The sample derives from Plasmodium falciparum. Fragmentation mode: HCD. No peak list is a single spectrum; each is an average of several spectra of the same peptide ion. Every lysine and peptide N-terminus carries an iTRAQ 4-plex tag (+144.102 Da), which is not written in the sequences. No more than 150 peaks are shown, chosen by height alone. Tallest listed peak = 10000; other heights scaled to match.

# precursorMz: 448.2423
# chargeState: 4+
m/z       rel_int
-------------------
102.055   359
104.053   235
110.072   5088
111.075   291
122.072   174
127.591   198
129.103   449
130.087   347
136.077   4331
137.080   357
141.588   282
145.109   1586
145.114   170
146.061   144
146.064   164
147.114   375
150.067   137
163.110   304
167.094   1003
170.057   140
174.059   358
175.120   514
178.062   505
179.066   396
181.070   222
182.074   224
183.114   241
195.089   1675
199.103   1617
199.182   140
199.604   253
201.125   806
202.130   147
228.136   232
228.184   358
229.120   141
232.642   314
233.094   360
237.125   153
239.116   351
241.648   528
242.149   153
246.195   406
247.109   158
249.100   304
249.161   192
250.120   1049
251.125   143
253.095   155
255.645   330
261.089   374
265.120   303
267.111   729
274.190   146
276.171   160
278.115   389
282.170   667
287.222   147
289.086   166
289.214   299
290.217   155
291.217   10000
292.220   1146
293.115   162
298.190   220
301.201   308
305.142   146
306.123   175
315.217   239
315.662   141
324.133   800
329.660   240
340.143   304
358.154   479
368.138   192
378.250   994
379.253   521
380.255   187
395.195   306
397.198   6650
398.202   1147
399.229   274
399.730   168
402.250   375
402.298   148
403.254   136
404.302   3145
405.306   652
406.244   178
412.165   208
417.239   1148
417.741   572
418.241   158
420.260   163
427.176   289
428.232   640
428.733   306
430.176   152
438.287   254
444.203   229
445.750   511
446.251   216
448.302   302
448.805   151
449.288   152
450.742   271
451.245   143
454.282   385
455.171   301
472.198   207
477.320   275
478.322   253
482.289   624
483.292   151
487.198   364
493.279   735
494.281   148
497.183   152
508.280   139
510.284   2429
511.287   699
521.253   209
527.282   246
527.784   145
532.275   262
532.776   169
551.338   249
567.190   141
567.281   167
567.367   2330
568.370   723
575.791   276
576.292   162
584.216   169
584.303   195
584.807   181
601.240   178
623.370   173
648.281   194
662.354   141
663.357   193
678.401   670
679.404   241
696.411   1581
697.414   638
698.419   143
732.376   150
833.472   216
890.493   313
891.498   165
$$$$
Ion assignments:
291.217 y(1) +K
404.302 y(2) +I
567.367 y(3) +Y
696.411 y(4) +E
833.472 y(5) +H
417.239 y(5)++
890.493 y(6) +G
445.750 y(6)++
527.282 y(7)++ +Y
584.303 y(8)++ +N
282.170 b(1) +H
141.588 b(1)++
397.198 b(2) +D
199.103 b(2)++
510.284 b(3) +L
255.645 b(3)++
623.370 b(4) +I
450.742 b(6)++ +NY
274.190 y(1)-NH3
678.401 y(4)-H2O
575.791 y(8)-NH3++
482.289 a(3)
167.094 internal GH-CO
195.089 internal GH
201.125 internal DL-CO
228.136 internal IN
229.120 internal DL
239.116 internal HE-CO
249.100 internal HE-H2O
250.120 internal NY-CO
265.120 internal EY-CO
267.111 internal HE
278.115 internal NY
293.115 internal EY
306.123 internal GHE-H2O
324.133 internal GHE
358.154 internal YGH
412.165 internal HEY-H2O
430.176 internal HEY
472.198 internal NYGH
487.198 internal YGHE
102.055 imm(E)
110.072 imm(H)
136.077 imm(Y)
145.109 whole tag
111.075 imm(H) isotope
137.080 imm(Y) isotope
199.604 b(2)++ isotope
202.130 internal DL-CO isotope
251.125 internal NY-CO isotope
292.220 y(1) isotope
398.202 b(2) isotope
405.306 y(2) isotope
417.741 y(5)++ isotope
418.241 y(5)++ 2nd isotope
446.251 y(6)++ isotope
451.245 b(6)++ isotope
483.292 a(3) isotope
511.287 b(3) isotope
527.784 y(7)++ isotope
568.370 y(3) isotope
576.292 y(8)-NH3++ isotope
584.807 y(8)++ isotope
679.404 y(4)-H2O isotope
697.414 y(4) isotope
698.419 y(4) 2nd isotope
891.498 y(6) isotope
Possible peptides:
1) HDLINYGHEYIK, probability 0.99
Elemental formula: C77[13C]6H124N20[15N]2O22; Calculated mass: 1788.9403 Da; Share of listed intensity explained: 74%; Bond coverage: 11 of 11; Order not fixed by the main ion series: none